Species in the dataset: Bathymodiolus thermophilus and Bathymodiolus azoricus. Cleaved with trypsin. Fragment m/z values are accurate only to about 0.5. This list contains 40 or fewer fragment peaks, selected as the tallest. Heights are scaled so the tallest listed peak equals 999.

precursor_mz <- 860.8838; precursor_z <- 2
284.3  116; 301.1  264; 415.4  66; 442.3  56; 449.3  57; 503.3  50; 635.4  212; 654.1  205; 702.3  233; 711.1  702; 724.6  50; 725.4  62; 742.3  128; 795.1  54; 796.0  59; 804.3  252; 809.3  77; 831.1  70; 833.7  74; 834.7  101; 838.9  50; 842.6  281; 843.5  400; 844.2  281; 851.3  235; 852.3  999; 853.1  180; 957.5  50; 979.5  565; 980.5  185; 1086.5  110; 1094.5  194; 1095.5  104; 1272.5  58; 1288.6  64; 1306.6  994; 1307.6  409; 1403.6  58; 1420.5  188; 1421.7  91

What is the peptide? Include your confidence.
1) NWNPDDKSEWGSTGK (99%)

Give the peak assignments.
- b2, 301.1
- b3, 415.4
- y5, 449.3
- y6, 635.4
- y12^2, 654.1
- y13^2, 711.1
- b6-17, 725.4
- b6, 742.3
- y14^2, 804.3
- y8, 851.3
- b8, 957.5
- y9, 979.5
- y9 isotope, 980.5
- b9, 1086.5
- y10, 1094.5
- y10 isotope, 1095.5
- b10, 1272.5
- y12-18, 1288.6
- y12, 1306.6
- y12 isotope, 1307.6
- y13-17, 1403.6
- y13, 1420.5
- y13 isotope, 1421.7

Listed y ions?
y5, y6, y8, y9, y10, y12, y13 and y14.